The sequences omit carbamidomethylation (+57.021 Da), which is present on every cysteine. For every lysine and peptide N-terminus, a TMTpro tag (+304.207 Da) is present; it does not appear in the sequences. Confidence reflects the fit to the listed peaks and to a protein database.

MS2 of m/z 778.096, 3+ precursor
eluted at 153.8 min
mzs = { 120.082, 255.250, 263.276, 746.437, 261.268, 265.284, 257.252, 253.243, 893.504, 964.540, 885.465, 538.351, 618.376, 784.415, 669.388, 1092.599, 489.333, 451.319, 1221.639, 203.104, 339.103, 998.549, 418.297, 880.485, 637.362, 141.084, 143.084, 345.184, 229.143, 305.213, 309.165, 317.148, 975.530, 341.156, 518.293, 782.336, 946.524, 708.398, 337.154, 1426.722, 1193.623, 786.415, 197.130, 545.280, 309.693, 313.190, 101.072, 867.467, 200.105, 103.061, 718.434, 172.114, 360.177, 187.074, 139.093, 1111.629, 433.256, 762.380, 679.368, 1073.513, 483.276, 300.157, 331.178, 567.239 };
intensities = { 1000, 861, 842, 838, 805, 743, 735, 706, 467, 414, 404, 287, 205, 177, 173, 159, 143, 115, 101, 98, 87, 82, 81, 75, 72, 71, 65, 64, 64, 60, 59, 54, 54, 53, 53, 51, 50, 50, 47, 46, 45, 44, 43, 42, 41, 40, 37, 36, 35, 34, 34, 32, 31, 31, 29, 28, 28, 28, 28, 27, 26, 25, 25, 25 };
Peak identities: 451.319 (y1), 538.351 (y2), 669.388 (y3), 784.415 (y4), 885.465 (y5), 998.549 (y6), 1111.629 (y7), 418.297 (b1), 489.333 (b2), 618.376 (b3), 746.437 (b4), 893.504 (b5), 964.540 (b6), 1092.599 (b8), 1221.639 (b9), 946.524 (b6-H2O), 300.157 (internal-GEI), 101.072 (immonium Q), 120.082 (immonium F), 305.213 (tag ion)
Best candidate: LAEQFAAGEIITDMSK - near certain, 99%
Elemental formula: C91[13C]14H172N20[15N]4O32S; Theoretical neutral mass: 2331.2641 Da; Intensity explained: 43%; Bond coverage: 14 of 15; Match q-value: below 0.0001; Protein match: Serine/threonine-protein kinase VRK1 (Vrk1, A0A8C2M2U9); Taxon: Cricetulus griseus; Measured neutral mass: 2331.266 Da; Stretches of unproven order: A7-G8

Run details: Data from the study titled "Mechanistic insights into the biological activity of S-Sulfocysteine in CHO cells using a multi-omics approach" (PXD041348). This sample is of Cricetulus griseus origin. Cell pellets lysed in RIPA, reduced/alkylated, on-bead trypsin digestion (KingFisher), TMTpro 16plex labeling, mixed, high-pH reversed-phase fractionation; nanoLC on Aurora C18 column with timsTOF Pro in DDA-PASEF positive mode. Sample conditions: run type: fraction series; strain: CHO-K1 GS; material: cells; extract: tryptic peptides, high pH reversed-phase fraction; fraction: fraction 3. The peptides come from proteins digested with trypsin. The measurements were made on timsTOF Pro.